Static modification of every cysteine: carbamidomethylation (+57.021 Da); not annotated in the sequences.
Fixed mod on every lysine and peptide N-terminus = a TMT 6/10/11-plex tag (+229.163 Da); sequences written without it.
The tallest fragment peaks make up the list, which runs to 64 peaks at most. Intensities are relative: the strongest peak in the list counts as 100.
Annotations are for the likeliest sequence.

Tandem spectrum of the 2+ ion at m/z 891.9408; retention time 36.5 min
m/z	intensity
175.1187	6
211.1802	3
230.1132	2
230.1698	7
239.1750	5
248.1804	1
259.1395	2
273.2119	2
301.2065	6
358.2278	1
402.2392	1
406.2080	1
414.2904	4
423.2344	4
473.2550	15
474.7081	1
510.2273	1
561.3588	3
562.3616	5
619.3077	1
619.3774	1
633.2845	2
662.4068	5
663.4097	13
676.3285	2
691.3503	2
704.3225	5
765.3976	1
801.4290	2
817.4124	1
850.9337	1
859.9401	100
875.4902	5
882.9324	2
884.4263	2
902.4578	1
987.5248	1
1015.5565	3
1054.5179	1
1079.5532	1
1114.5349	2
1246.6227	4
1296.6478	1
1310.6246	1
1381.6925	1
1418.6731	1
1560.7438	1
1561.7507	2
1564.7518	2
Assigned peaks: y1 +R at 175.1187, y3 +FT at 423.2344, y9 at 1079.5532, y11 +CA at 1310.6246, b1 +A at 301.2065, b2 +G at 358.2278, b3 +D at 473.2550, b4 +C at 633.2845, b5 +A at 704.3225, y2-NH3 at 259.1395, y3-NH3 at 406.2080, y9-CH4SO at 1015.5565, y11-CH4SO at 1246.6227, y13-CH4SO at 1418.6731, b9-CH4SO at 1054.5179, b11-CH4SO at 1296.6478, a1 at 273.2119, a5 at 676.3285, precursor-CH4SO++ at 859.9401, precursor-H2O++ at 882.9324, cleaved tag at 230.1698
Matches:
#1 AGDCAPM(ox)AVIEFTR: very high, 99%
Molecular formula: C73[13C]4H124N19[15N]O24S2
Theoretical neutral mass: 1781.8643 Da
Precursor mass error: +1.5 ppm
Matched intensity: 70%
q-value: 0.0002
Protein: Large ribosomal subunit protein bL17 (rplQ, A0ABX6NBQ7)
Location: 105-118
Observed mass: 1781.867 Da

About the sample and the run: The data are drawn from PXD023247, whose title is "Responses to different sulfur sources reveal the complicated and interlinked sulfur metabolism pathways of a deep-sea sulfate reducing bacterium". Sample species: Oceanidesulfovibrio marinus. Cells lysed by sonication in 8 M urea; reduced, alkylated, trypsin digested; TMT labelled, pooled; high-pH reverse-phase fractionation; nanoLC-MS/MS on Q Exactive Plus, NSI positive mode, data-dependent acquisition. Recorded for this sample: run type: fraction series; strain: CS1; material: cells. Enzymatic digestion was performed using trypsin. Setup: Q Exactive Plus, HCD.